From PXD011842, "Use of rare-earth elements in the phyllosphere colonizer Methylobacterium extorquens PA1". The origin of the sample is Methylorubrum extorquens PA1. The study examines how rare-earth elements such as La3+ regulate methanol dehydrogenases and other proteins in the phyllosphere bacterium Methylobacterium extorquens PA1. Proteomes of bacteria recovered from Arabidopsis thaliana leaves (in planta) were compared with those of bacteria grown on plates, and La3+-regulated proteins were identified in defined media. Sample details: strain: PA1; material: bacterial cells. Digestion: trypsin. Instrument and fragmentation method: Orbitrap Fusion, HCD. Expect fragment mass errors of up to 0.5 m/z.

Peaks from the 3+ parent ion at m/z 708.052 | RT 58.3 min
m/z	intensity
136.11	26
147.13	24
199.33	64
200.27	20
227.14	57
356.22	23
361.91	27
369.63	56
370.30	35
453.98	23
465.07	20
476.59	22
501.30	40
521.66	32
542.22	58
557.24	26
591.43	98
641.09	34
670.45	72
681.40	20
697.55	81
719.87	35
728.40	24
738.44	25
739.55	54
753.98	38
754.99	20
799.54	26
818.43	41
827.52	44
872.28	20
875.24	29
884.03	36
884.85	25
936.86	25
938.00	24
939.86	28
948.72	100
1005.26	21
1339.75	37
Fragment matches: y1 +K = 147.13 | y7 = 728.40 | y8 +A = 799.54 | y9^2 +E = 465.07 | y13 = 1339.75 | y13^2 = 670.45 | y14^2 +V = 719.87 | y17^2 +GGT = 827.52 | y18^2 +L = 884.03 | y19^2 +E = 948.72 | y20^2 +L = 1005.26 | b2 +IL = 227.14 | b3 +E = 356.22 | y3-18 = 370.30 | y18-18^2 = 875.24 | a2 = 199.33 | y19-18^2 or y19-17^2 = 939.86
Possible identities: {"ILELGGTVPKDAEAGPDALQK": "firm"}
Mods: none; Chemical formula: C93H156N24O32; Matched intensity: 45%